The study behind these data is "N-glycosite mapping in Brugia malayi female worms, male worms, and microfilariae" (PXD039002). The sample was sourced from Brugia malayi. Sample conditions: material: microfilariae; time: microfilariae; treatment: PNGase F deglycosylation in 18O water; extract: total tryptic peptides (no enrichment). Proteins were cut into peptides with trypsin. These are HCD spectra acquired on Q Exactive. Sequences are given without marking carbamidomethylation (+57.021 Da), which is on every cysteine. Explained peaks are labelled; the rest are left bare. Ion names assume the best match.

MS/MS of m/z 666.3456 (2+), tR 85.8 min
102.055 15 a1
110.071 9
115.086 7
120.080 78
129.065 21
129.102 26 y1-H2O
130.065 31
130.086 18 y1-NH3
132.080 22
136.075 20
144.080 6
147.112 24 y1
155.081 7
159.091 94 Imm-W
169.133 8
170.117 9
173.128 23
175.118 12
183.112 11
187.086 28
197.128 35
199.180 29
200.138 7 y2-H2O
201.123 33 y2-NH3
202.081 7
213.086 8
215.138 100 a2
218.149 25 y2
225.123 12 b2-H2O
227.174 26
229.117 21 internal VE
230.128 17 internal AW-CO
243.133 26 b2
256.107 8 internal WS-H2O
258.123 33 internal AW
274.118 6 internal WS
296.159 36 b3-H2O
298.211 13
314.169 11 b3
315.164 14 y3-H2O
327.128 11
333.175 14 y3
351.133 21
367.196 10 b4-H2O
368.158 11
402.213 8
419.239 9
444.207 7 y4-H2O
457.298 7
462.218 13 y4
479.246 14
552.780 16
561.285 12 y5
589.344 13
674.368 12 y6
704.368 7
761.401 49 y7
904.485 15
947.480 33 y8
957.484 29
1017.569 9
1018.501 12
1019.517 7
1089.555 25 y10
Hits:
#1 EIAAWSLVEDAK	99%
PTMs: none
Chemical formula: C60H94N14O20
Calculated mass: 1330.6769 Da
Intensity explained: 54%
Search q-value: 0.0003
Organism: Brugia malayi
Measured neutral mass: 1330.677 Da